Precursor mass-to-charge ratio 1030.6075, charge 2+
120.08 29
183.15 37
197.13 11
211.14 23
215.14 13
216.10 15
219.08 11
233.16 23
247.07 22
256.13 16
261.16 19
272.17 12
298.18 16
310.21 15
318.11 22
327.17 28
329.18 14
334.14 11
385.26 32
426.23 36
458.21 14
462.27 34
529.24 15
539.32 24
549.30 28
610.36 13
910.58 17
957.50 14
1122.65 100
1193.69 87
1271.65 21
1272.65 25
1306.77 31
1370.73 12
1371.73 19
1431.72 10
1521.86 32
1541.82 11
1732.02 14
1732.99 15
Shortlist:
1. LTIPISQIAPDLILADLPR selected as M+1 [90%]
Residues the ladder does not order: L1-T2, I3-I5, S6-Q7, P10-D11, L12-D16, P18-R19
Assignments: 272.17 is y2; 385.26 is y3; 910.58 is y8; 1122.65 is y10; 1193.69 is y11; 1306.77 is y12; 1521.86 is y14; 215.14 is b2; 197.13 is b2-18; 310.21 is b3-18; 298.18 is internal-PIS; 329.18 is internal-ISQ; 426.23 is internal-PISQ; 539.32 is internal-PISQI; 610.36 is internal-PISQIA

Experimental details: Sample origin: Mus musculus. Digestion: trypsin. Fragmentation was carried out by HCD, with Orbitrap Exploris 480 as the instrument.